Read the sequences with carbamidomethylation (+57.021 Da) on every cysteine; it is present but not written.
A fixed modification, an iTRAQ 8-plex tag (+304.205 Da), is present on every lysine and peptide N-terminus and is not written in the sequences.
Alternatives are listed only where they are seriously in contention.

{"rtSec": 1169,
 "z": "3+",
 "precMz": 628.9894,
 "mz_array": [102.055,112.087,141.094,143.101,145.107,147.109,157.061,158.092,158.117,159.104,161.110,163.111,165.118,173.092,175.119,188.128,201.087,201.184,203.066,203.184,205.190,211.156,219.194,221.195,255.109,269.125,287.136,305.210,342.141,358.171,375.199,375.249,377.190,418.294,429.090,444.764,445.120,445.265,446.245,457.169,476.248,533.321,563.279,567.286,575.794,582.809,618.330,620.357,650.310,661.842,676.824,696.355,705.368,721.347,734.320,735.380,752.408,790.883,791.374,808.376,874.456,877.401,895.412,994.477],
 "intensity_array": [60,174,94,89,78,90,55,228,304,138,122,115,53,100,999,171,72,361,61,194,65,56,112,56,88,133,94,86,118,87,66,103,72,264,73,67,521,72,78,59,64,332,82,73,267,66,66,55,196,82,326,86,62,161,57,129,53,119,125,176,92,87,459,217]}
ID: LDSDRVSSASSTAER [0.99]
Calculated mass: 1883.9492 Da
Error: -1.5 ppm
Backbone bonds with an ion: 13 of 14
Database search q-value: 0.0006
Precursor neutral mass: 1883.946 Da
Peak labels: 175.119 (y1 +R) | 375.199 (y3 +AE) | 476.248 (y4 +T) | 563.279 (y5 +S) | 650.310 (y6 +S) | 721.347 (y7 +A) | 808.376 (y8 +S) | 895.412 (y9 +S) | 994.477 (y10 +V) | 575.794 (y11^2 +R) | 676.824 (y13^2 +SD) | 418.294 (b1 +L) | 533.321 (b2 +D) | 620.357 (b3 +S) | 735.380 (b4 +D) | 446.245 (b5^2 +R) | 582.809 (b8^2 +VSS) | 618.330 (b9^2 +A) | 661.842 (b10^2 +S) | 705.368 (b11^2 +S) | 158.092 (y1-NH3) | 287.136 (y2-NH3) | 358.171 (y3-NH3) | 877.401 (y9-H2O) | 567.286 (y11-NH3^2) | 874.456 (b5-NH3) | 696.355 (b11-H2O^2) | 173.092 (int. TA) | 201.087 (int. AE) | 203.066 (int. DS) | 102.055 (immonium E) | 112.087 (immonium R-NH3) | 305.210 (cleaved tag)

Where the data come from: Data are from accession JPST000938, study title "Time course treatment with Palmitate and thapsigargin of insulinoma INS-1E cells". Source species: Rattus rattus. Proteolysis was carried out with trypsin. For these measurements the instrument was LTQ Orbitrap Velos and fragmentation was done by HCD.